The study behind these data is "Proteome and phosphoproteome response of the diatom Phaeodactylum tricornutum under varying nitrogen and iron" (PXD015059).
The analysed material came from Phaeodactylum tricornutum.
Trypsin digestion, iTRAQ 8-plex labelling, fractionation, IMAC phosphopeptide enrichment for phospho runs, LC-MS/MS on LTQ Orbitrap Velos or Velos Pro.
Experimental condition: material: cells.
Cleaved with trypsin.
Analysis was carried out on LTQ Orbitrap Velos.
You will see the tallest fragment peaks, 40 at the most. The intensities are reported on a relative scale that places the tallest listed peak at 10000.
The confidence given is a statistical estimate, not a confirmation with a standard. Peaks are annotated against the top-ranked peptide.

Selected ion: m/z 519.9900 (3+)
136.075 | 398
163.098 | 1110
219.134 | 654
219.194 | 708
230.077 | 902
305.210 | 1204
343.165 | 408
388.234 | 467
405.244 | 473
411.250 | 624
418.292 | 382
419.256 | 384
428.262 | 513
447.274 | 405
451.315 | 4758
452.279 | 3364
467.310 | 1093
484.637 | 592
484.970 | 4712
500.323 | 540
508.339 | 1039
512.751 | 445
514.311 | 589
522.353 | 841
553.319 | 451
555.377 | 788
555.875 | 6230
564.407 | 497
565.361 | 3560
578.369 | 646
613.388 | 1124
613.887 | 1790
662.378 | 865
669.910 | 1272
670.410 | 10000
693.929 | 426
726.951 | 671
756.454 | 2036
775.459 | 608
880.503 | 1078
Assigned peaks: 219.134 y2, 880.503 y5, 452.279 b1, 565.361 b2, 555.875 b4²⁺, 613.388 b5²⁺, 670.410 b6²⁺, 726.951 b7²⁺, 514.311 prec-NH3³⁺, 230.077 int. DN, 662.378 int. K(itraq8)DN, 775.459 int. IK(itraq8)DN, 305.210 cleaved tag
Possible sequences:
1. (itraq8)-FIIK(itraq8)DNIS - 0.99
Molecular formula: C58[13C]14H120N16[15N]2O19; Error: +6.0 ppm; Cleavages seen: 7 of 7; From protein: Large ribosomal subunit protein uL16c (rpl16, A0T0I6); Residues: 131-138; Taxon: Phaeodactylum tricornutum; Precursor neutral mass: 1556.948 Da; Residues whose order the peaks leave open: none